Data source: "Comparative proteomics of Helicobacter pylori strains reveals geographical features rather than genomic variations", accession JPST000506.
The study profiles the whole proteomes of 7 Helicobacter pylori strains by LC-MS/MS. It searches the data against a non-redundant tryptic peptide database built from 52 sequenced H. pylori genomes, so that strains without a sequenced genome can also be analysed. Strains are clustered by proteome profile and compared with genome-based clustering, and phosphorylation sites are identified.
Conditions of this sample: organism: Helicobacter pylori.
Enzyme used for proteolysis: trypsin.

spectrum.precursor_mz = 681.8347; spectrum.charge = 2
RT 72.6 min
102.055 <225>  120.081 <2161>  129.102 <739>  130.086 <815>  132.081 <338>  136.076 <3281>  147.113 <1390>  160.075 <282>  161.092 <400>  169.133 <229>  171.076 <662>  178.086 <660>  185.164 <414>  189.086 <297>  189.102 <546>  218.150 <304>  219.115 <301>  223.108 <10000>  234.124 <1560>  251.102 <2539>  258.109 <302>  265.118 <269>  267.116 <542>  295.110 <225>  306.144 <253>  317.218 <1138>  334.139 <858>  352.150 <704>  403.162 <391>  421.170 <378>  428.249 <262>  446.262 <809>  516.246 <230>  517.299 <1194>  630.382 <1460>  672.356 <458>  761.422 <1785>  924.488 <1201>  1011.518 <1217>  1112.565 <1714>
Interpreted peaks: 102.06 (imm. E), 129.10 (y1-H2O), 130.09 (y1-NH3), 136.08 (imm. Y), 147.11 (y1), 161.09 (internal-TS-CO), 171.08 (internal-TS-H2O), 189.09 (internal-TS), 223.11 (a2), 251.10 (b2), 258.11 (internal-AEG), 265.12 (internal-YT), 267.12 (internal-YM-CO), 295.11 (internal-YM), 317.22 (y3), 334.14 (b3-H2O), 352.15 (b3), 421.17 (b4-H2O), 428.25 (y4-H2O), 446.26 (y4), 517.30 (y5), 630.38 (y6), 761.42 (y7), 924.49 (y8), 1011.52 (y9), 1112.57 (y10)
Ranking: {"SYTSYMLAEGIK": "very strong, 99%"}
PTMs: none
Backbone bonds with an ion: 9 of 11
Residues the ladder does not order: S1-Y2, G10-I11